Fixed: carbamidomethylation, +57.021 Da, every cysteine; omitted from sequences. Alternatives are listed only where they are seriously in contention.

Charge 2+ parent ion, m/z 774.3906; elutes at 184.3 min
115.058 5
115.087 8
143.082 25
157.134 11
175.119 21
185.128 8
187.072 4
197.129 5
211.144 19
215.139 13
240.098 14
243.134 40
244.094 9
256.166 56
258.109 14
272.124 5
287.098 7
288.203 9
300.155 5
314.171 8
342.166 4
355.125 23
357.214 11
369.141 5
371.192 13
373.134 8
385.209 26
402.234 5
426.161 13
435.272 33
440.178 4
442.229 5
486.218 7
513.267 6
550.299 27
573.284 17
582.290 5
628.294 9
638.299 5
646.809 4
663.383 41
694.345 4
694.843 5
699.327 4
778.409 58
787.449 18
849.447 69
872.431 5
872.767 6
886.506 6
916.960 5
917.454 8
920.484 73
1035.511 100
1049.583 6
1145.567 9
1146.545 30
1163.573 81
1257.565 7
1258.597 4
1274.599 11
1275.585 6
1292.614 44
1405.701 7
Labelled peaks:
| m/z | ion |
|---|---|
| 175.119 | y1 +R |
| 288.203 | y2 +L |
| 435.272 | y3 +F |
| 550.299 | y4 +D |
| 663.383 | y5 +L |
| 778.409 | y6 +D |
| 849.447 | y7 +A |
| 920.484 | y8 +A |
| 1035.511 | y9 +D |
| 1163.573 | y10 +Q |
| 582.290 | y10++ |
| 1292.614 | y11 +E |
| 646.809 | y11++ |
| 1405.701 | y12 +L |
| 143.082 | b2 +AA |
| 256.166 | b3 +L |
| 385.209 | b4 +E |
| 513.267 | b5 +Q |
| 628.294 | b6 +D |
| 699.327 | b7 +A |
| 1145.567 | y10-H2O |
| 1146.545 | y10-NH3 |
| 573.284 | y10-H2O++ |
| 1274.599 | y11-H2O |
| 1275.585 | y11-NH3 |
| 638.299 | y11-NH3++ |
| 694.345 | y12-H2O++ |
| 694.843 | y12-NH3++ |
| 115.087 | a2 |
| 357.214 | a4 |
| 157.134 | internal AL-CO |
| 185.128 | internal AL |
| 187.072 | internal DA |
| 215.139 | internal LE-CO |
| 240.098 | internal EQ-H2O |
| 243.134 | internal LE |
| 244.094 | internal QD |
| 258.109 | internal EQ |
| 300.155 | internal ADL |
| 314.171 | internal ALE |
| 355.125 | internal EQD-H2O |
| 371.192 | internal LEQ |
| 373.134 | internal EQD |
| 442.229 | internal ALEQ |
| 486.218 | internal LEQD |
Top hit: AALEQDAADLDFLR (confidence 99%)
Molecular formula: C67H106N18O24
Error: +2.5 ppm
Backbone bonds with an ion: 12 of 13
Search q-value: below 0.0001
Neutral mass: 1546.767 Da
Order not fixed by the main ion series: none

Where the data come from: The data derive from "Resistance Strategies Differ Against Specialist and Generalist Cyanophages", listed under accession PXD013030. The peptides come from proteins digested with trypsin. MS instrument: Q Exactive | fragmentation: HCD.